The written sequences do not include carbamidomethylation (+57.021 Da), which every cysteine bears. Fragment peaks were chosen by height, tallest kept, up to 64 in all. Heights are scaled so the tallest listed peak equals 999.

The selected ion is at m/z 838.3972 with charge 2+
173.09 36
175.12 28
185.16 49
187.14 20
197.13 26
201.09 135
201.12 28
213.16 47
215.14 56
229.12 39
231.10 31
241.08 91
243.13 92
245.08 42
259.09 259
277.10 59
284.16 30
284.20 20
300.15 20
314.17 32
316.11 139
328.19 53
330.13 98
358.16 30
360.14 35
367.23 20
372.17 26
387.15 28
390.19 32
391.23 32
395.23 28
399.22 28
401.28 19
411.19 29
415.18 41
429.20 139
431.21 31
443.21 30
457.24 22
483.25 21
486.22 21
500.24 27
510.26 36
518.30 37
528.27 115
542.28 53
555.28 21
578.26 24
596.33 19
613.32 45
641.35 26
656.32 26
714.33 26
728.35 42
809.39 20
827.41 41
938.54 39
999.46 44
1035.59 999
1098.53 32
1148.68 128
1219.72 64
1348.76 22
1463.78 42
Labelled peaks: 277.10 is y2 | 390.19 is y3 | 578.26 is y5 | 201.09 is b2 | 330.13 is b3 | 443.21 is b4 | 500.24 is b5 | 613.32 is b6 | 728.35 is b7 | 827.41 is b8 | 999.46 is b10 | 1098.53 is b11 | 259.09 is y2-H2O | 372.17 is y3-H2O | 809.39 is b8-H2O | 173.09 is a2 | 284.20 is internal LGL | 300.15 is internal ELG | 328.19 is internal LDV | 387.15 is internal DVGD | 399.22 is internal LGLD | 429.20 is internal EELG | 431.21 is internal STLE
Call: AEELGLDVGDVSTLEE - confident
Chemical formula: C70H114N16O31; Explained intensity: 32%; Backbone bonds with an ion: 11 of 15; Species: Aquifex aeolicus; Measured neutral mass: 1674.780 Da; Order not fixed by the main ion series: A1-E2, G9-D10, S12-T13

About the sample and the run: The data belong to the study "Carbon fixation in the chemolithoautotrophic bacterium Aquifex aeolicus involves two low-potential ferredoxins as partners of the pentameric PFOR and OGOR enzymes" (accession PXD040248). Organism of origin: Aquifex aeolicus. Proteolysis was carried out with trypsin. Acquisition: HCD on Q Exactive.